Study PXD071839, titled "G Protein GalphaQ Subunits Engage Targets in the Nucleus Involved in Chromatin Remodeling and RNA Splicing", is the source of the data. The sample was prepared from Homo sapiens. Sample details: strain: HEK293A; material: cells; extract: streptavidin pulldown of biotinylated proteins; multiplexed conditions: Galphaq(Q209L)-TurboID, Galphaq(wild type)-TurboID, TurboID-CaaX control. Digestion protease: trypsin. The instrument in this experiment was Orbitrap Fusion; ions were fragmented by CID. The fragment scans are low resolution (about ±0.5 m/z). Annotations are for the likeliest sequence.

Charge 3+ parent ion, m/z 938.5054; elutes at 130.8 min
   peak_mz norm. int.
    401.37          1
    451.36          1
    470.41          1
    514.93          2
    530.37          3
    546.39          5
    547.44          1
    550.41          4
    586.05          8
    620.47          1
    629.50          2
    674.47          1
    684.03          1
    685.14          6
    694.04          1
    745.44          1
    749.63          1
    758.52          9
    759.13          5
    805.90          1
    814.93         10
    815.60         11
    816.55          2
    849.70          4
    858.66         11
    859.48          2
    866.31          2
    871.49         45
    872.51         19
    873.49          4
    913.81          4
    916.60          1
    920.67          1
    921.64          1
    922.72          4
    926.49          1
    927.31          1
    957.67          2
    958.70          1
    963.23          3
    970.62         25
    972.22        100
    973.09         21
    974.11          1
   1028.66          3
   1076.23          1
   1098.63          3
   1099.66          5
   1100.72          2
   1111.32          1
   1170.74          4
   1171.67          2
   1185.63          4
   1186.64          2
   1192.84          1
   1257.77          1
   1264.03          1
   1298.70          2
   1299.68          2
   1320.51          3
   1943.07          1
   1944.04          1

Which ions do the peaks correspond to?
y3 +LLR (401.37), y4 +E (530.37), y7 +PDE (871.49), y8 +V (970.62), y9 +Q (1098.63), y10 +S (1185.63), y11 +L (1298.70), b2 +[Acetyl]-AK[TMTpro] (546.39), b8 (1028.66), b8++ (514.93), b9 +A (1099.66), b10 +A (1170.74), b10++ (586.05), b11 +S (1257.77), b11++ (629.50), b13++ +EE (758.52), b14++ +L (814.93), b15++ +S (858.66), b16++ +Q (922.72), b17 +V (1943.07), b17++ (972.22), b23++ (1320.51), b12-H2O++ (685.14), b17-H2O++ (963.23), b2 13C (547.44), y7 13C (872.51), b9 13C (1100.72), b10 13C (1171.67), y10 13C (1186.64), y11 13C (1299.68), b17 13C (1944.04)

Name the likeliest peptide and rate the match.
[Acetyl]-AK[TMTpro]PAATAAAASEELSQVPDEELLR, probability 0.99

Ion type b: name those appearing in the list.
b2, b8, b9, b10, b11, b13, b14, b15, b16, b17 and b23.

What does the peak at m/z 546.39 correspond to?
The peak at m/z 546.39 comes from b2, that is, the first 2 residues (AK), charge 1+.

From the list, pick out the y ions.
y3, y4, y7, y8, y9, y10 and y11.